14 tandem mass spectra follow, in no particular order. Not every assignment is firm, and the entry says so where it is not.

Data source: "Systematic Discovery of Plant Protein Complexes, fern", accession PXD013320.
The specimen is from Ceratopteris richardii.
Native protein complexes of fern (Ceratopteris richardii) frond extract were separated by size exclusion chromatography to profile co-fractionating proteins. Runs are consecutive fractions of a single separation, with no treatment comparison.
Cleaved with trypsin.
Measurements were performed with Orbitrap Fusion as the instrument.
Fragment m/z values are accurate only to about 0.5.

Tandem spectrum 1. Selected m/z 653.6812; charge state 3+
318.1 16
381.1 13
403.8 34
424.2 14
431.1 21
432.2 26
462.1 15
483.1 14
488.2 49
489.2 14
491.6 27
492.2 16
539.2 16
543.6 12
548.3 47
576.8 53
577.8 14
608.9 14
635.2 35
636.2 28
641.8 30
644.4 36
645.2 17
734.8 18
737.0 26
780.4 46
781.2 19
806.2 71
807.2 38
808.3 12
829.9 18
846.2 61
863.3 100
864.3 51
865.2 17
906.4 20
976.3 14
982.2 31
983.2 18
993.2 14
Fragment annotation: y7 at 806.2, y7++ at 403.8, y8 at 863.3, y8++ at 432.2, y9 at 976.3, y15++ at 737.0, y16++ at 780.4, y17++ at 829.9, b11 at 982.2, b11++ at 491.6, b12++ at 548.3, b13++ at 576.8, b4-H2O at 381.1, b12-H2O++ or b6-H2O at 539.2, y7 isotope at 807.2, y8 isotope at 864.3, b11 isotope at 983.2
Proposed sequence: EAVVSADAPAALGPYSQAIK selected as M+1
How sure: 0.90
Elemental formula: C87H140N22O29; Theoretical neutral mass: 1957.0157 Da; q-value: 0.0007; Protein: Uncharacterized protein (KP509_17G069300, A0A8T2SV36); Position in protein: 78-97; Protein's organism: Ceratopteris richardii; Order not shown by the fragments: E1-V3, A6-A11, P14-K20

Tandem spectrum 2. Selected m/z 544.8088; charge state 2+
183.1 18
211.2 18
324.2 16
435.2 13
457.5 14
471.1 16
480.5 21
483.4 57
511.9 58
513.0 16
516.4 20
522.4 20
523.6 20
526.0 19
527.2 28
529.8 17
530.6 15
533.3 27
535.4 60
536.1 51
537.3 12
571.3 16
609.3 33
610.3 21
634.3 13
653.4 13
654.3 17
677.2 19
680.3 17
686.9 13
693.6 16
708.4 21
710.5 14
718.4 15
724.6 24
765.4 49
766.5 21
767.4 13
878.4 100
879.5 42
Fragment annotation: y4 at 522.4, y5 at 609.3, y6 at 708.4, y7 at 765.4, y8 at 878.4, b2 at 211.2, b3 at 324.2, b5 at 480.5, a2 at 183.1, prec-H2O++ at 535.4, y7 isotope at 766.5, y8 isotope at 879.5
Proposed sequence: PILGVSEAFR
How sure: 0.99
Elemental formula: C50H81N13O14; Theoretical neutral mass: 1087.6026 Da; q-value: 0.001; Protein: Aspartate aminotransferase (KP509_20G012700, A0A8T2SEZ2); Position in protein: 70-79; Protein's organism: Ceratopteris richardii; Order not shown by the fragments: P1-I2, E7-R10

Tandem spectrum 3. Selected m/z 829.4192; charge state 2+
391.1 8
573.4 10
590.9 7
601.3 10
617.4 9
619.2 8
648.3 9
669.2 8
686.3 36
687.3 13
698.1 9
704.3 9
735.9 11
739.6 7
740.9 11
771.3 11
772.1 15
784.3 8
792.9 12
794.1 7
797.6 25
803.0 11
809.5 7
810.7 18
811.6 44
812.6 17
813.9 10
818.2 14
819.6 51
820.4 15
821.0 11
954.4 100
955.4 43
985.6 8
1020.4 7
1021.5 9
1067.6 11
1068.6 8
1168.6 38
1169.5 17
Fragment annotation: y5 at 601.3, y9 at 954.4, y10 at 1067.6, y11 at 1168.6, y14++ at 772.1, b3 at 391.1, b6 at 704.3, b5-H2O at 573.4, b6-H2O at 686.3, b7-NH3 at 784.3, prec-H2O++ at 820.4, y9 isotope at 955.4, y10 isotope at 1068.6, y11 isotope at 1169.5
Proposed sequence: N[Deamidated]FQVTLPAANPGHYK
How sure: 0.85
Also possible: NFQ[Deamidated]VTLPAANPGHYK, probability 0.10
Elemental formula: C76H112N20O22; Theoretical neutral mass: 1656.8260 Da; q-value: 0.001; Order not shown by the fragments: F2-Q3, P7-N10, P11-K15

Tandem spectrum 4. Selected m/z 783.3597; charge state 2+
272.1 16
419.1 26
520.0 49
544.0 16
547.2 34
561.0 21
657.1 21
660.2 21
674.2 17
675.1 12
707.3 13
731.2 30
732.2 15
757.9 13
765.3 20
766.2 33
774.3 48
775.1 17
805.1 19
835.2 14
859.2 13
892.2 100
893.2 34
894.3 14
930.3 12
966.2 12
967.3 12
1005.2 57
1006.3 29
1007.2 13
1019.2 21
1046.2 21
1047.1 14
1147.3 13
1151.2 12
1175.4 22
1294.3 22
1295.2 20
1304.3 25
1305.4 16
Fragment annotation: y4 at 520.0, y7 at 805.1, y8 at 892.2, y9 at 1005.2, y11 at 1175.4, y12 at 1304.3, b5 at 561.0, b6 at 674.2, b10 at 1046.2, b5-NH3 at 544.0, b6-NH3 at 657.1, b8-NH3 at 859.2, b9-NH3 at 930.3, prec-H2O++ at 774.3, y8 isotope at 893.2, y9 isotope at 1006.3, b10 isotope at 1047.1, y12 isotope at 1305.4
Proposed sequence: NM[Oxidation]EGLLSDAVSEER
How sure: 0.85
Also possible: other, probability 0.15
Elemental formula: C62H104N18O27S; Theoretical neutral mass: 1564.7039 Da; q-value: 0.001; Protein: Stress-response A/B barrel domain-containing protein (KP509_23G031100, A0A8T2RYE6); Position in protein: 56-69; Protein's organism: Ceratopteris richardii; Order not shown by the fragments: N1-M2, G4-L5, D8-V10, S11-R14

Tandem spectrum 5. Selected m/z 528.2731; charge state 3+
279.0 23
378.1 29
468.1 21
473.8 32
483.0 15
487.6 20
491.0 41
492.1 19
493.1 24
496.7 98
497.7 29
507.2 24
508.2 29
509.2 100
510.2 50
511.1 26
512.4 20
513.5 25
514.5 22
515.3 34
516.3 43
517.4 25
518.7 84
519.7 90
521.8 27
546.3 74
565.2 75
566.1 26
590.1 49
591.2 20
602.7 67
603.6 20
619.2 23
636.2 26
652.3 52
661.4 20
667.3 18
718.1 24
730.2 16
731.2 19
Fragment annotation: y4 at 508.2, y5 at 565.2, y6 at 636.2, y10++ at 468.1, y11++ at 496.7, y12++ at 546.3, y13++ at 602.7, y14++ at 652.3, b2 at 279.0, b3 at 378.1, b4 at 491.0, b5 at 590.1, b10++ at 473.8, b11++ at 509.2, y5 isotope at 566.1, b5 isotope at 591.2
Proposed sequence: DYVIVGGGNAAGYAVR selected as M+1
How sure: 0.99
Elemental formula: C70H108N20O22; Theoretical neutral mass: 1580.7947 Da; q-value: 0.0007; Protein: monodehydroascorbate reductase (NADH) (KP509_35G042000, A0A8T2QGE2); Position in protein: 63-78; Protein's organism: Ceratopteris richardii; Order not shown by the fragments: D1-Y2, G7-A10, Y13-R16

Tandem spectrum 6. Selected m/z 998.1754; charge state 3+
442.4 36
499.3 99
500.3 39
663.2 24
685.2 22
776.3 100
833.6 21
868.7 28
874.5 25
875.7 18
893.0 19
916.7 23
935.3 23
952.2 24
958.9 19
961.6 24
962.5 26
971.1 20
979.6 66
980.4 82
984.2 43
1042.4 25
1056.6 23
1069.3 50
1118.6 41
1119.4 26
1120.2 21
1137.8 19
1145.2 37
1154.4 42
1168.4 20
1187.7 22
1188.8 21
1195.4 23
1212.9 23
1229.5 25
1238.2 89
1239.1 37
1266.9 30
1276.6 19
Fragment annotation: y4 at 442.4, y5 at 499.3, y12 at 1212.9, y18++ at 916.7, b21++ at 1069.3, b22++ at 1118.6, b23++ at 1154.4, b11-NH3 at 1056.6, b23-H2O++ at 1145.2, b25-H2O++ at 1238.2, b26-H2O++ at 1266.9, y5 isotope at 500.3
Proposed sequence: AVASANTIMTLSSWATSSVEEVASVGPGIR selected as M+1
How sure: 0.60
Also possible: other, probability 0.40

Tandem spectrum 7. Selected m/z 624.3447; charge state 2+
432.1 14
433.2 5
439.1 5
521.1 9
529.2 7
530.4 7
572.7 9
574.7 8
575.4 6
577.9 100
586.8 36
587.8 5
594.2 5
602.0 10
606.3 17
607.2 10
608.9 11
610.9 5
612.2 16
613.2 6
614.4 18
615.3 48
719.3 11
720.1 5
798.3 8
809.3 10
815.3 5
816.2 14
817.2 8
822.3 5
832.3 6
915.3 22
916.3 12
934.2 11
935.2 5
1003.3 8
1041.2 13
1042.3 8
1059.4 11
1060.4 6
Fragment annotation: y5 at 432.1, y8 at 719.3, y11 at 934.2, b6 at 529.2, b9 at 816.2, b10 at 915.3, b12 at 1059.4, b7-H2O at 612.2, b9-H2O at 798.3, prec-H2O++ at 615.3, y5 isotope at 433.2, b7-H2O isotope at 613.2, b9 isotope at 817.2, b10 isotope at 916.3, y11 isotope at 935.2, b12 isotope at 1060.4
Proposed sequence: TLVSGATSVVGSIG
How sure: 0.80
Also possible: other, probability 0.20

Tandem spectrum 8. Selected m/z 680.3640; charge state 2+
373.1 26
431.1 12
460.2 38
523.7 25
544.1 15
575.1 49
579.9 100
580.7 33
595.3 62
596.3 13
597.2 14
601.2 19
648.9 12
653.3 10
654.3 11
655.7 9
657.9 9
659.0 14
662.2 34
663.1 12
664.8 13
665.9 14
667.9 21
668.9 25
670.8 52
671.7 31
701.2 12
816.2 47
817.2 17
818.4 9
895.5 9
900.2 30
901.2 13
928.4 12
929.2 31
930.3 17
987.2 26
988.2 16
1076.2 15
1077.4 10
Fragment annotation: y3 at 373.1, y4 at 460.2, y7 at 701.2, y8 at 816.2, y9 at 929.2, y10 at 1076.2, y11++ at 595.3, b4 at 431.1, b5 at 544.1, b6 at 659.0, b9 at 900.2, b10 at 987.2, y8 isotope at 817.2, b9 isotope at 901.2, y9 isotope at 930.3, b10 isotope at 988.2, y10 isotope at 1077.4
Proposed sequence: GILM[Oxidation]IN[Deamidated]GALSPEK
How sure: 0.99
Elemental formula: C59H102N14O20S; Theoretical neutral mass: 1358.7116 Da; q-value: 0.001; Protein: NADH:flavin oxidoreductase/NADH oxidase N-terminal domain-containing protein (KP509_34G043100, A0A8T2QKV0); Position in protein: 301-313; Protein's organism: Ceratopteris richardii; Order not shown by the fragments: G1-I2, G7-L9, P11-K13

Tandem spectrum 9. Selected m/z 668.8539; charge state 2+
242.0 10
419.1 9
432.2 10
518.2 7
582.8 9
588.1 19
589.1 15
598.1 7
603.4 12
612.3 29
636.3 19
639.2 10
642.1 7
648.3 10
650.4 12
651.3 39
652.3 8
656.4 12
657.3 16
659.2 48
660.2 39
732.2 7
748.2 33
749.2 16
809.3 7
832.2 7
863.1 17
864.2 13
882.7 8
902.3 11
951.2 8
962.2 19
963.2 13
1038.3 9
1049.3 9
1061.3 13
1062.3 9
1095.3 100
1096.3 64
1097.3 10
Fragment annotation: y4 at 419.1, y5 at 518.2, y9 at 902.3, y10 at 1049.3, prec-H2O++ at 659.2
Proposed sequence: TGGAFAELAVANSK selected as M+1
How sure: 0.40
Also possible: IQGSSDFAVLTAK, probability 0.15; other, probability 0.45

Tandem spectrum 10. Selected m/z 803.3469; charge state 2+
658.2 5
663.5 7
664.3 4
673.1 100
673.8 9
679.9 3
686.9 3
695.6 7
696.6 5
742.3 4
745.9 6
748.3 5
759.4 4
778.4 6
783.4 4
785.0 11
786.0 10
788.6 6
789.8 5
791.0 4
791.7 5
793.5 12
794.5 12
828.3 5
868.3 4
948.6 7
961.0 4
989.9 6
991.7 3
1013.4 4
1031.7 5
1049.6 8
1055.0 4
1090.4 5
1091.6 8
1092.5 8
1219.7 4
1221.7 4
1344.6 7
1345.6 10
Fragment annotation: y5 at 663.5, y6 at 778.4, y8 at 948.6, y9 at 1049.6, y13++ at 745.9, b8 at 828.3, prec-H2O++ at 794.5
Proposed sequence: DPTDQTGIDNFM[Oxidation]VH
How sure: 0.70
Also possible: other, probability 0.30

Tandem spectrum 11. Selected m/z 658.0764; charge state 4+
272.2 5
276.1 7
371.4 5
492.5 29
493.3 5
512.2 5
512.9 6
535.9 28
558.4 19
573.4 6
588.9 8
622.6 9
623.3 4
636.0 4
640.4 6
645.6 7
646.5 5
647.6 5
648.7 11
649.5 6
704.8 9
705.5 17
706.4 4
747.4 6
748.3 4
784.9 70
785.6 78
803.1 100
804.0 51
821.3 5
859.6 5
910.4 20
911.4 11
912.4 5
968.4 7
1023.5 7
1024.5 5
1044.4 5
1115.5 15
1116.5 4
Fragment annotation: y8++ at 512.9, y11++ at 704.8, y13++ at 803.1, y13+++ at 535.9, y14++ at 859.6, y20+++ at 784.9, b2 at 276.1, b7 at 747.4, b8 at 910.4, b9 at 1023.5, b7 isotope at 748.3, b8 isotope at 911.4
Proposed sequence: FQPESSAYLPVPTWSNHHNIFR selected as M+2
How sure: 0.90
Elemental formula: C122H171N33O33; Theoretical neutral mass: 2626.2717 Da; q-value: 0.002; Protein: Aspartate aminotransferase (KP509_02G087300, A0A8T2VC47); Position in protein: 154-175; Protein's organism: Ceratopteris richardii; Order not shown by the fragments: F1-Q2, P3-A7, P10-V11, P12-W14, S15-R22

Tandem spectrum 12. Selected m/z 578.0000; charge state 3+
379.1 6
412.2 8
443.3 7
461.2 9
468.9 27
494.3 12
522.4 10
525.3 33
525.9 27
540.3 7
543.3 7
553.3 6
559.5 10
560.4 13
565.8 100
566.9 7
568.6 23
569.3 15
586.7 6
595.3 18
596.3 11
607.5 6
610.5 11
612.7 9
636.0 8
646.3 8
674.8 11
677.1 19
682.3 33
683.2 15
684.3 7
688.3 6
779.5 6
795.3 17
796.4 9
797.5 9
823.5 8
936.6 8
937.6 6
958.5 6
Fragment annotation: y3 at 379.1, y4 at 494.3, y5 at 595.3, y6 at 682.3, y7 at 795.3, b4 at 443.3, b5 at 540.3, b8 at 823.5, b8++ at 412.2, b9 at 936.6, b9++ at 468.9, b10++ at 525.3, b13++ at 677.1, y12-H2O++ at 636.0, b12-H2O++ at 610.5, y6 isotope at 683.2, y7 isotope at 796.4, b9 isotope at 937.6
Proposed sequence: SLNKPAVILISTDGFR selected as M+1
How sure: 0.99
Elemental formula: C78H131N21O23; Theoretical neutral mass: 1729.9727 Da; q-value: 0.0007; Protein: Uncharacterized protein (KP509_36G002700, A0A8T2Q9U9); Position in protein: 106-121; Protein's organism: Ceratopteris richardii; Order not shown by the fragments: S1-K4, A6-I8, G14-R16

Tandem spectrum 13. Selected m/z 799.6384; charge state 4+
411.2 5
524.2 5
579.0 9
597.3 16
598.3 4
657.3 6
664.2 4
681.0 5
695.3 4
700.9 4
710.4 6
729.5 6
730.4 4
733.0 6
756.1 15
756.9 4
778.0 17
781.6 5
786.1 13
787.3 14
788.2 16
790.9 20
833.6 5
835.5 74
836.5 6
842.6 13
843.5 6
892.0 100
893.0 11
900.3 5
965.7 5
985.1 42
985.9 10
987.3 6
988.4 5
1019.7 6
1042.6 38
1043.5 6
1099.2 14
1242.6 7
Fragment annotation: y4 at 524.2, y8 at 987.3, y25+++ at 892.0, b9 at 1042.6, b10++ at 579.0, b12++ at 700.9, b13++ at 729.5, b14++ at 786.1, b15-H2O++ at 833.6, y14++ or y21+++ at 756.1, b15++ or b7 at 842.6, b9 isotope at 1043.5
Proposed sequence: HYYGSHPSINPFGIIPAGANIDYNAPHDR selected as M+2
How sure: 0.90
Elemental formula: C145H205N41O42; Theoretical neutral mass: 3192.5166 Da; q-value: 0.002; Protein: GST C-terminal domain-containing protein (KP509_28G026400, A0A8T2RCD9); Position in protein: 394-422; Protein's organism: Ceratopteris richardii; Order not shown by the fragments: H1-G4, S5-I9, P11-F12, I15-I21, D22-A25, P26-R29

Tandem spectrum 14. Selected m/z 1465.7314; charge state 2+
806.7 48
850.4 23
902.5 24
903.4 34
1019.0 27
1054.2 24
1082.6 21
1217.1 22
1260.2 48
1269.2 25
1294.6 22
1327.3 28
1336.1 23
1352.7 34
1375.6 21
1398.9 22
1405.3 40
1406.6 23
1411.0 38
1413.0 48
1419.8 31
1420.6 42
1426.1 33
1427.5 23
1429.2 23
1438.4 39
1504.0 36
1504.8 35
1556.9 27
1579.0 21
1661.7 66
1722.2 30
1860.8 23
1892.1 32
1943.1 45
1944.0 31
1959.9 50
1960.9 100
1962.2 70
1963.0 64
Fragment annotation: no assignments
Proposed sequence: none found